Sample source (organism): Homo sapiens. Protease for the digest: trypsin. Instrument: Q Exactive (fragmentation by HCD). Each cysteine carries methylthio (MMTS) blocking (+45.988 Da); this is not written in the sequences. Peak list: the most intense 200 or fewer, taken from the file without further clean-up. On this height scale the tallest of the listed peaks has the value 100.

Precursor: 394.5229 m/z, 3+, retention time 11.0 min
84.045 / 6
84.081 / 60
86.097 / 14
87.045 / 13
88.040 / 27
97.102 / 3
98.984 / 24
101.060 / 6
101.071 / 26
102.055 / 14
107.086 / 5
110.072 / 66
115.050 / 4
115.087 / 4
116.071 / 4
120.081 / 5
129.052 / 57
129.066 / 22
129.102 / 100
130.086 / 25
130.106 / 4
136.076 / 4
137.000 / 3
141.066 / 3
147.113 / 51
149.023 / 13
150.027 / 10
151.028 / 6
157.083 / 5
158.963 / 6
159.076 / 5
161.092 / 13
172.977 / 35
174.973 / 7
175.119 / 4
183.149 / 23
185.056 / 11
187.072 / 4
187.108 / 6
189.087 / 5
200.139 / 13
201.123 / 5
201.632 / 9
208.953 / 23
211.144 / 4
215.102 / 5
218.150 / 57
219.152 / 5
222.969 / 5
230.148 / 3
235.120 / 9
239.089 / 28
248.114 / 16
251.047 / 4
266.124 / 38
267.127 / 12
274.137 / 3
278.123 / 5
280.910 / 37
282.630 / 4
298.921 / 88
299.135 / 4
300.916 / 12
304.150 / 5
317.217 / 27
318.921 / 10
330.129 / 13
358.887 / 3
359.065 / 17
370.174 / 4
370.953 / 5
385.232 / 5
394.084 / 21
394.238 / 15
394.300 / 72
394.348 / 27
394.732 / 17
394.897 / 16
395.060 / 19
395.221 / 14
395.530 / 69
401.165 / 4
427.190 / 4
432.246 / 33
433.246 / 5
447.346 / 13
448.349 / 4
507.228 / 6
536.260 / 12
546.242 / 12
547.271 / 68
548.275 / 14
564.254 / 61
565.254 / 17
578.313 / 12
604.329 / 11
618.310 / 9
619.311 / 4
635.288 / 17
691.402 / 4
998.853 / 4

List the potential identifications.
{"GAHPSGGADDVAK": "near certain, 99%"}

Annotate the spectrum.
ion	m/z
Imm-K-NH3	84.081
Imm-D	88.040
a2	101.071
Imm-H	110.072
b2	129.066
y1-H2O	129.102
y1-NH3	130.086
y1-H2O+i	130.106
y1	147.113
y2-H2O	200.139
y2-NH3	201.123
y2	218.150
y2+i	219.152
b3-H2O	248.114
b3	266.124
b3+i	267.127
y5^2	274.137
b7^2	282.630
PSGG internal	299.135
y3	317.217
DDV internal	330.129
PSGGA internal	370.174
ADDV internal	401.165
y4	432.246
y4+i	433.246
b6	507.228
a7	536.260
b7-H2O	546.242
y5	547.271
y5+i	548.275
b7	564.254
b7+i	565.254
y6	618.310
y6+i	619.311
b8	635.288

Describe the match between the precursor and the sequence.
With a calculated m/z of 394.5230, the error comes to -0.3 ppm.

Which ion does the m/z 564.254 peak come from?
The signal at m/z 564.254 is annotated b7: the first 7 residues (GAHPSGG), charge 1+.